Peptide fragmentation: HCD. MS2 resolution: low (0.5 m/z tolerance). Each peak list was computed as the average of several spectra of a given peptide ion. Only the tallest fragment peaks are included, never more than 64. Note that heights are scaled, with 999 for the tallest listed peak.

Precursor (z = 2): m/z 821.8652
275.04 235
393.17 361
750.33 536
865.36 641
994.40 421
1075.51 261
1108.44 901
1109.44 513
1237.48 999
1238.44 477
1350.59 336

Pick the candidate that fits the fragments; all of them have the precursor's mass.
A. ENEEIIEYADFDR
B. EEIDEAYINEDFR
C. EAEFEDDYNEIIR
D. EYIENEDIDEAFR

Answer: D

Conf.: 99%
Ion assignments: 393.17 [y3], 750.33 [y6], 865.36 [y7], 994.40 [y8], 1108.44 [y9], 1237.48 [y10], 1350.59 [y11], 275.04 [b2-H2O], 1109.44 [y9 M+1], 1238.44 [y10 M+1]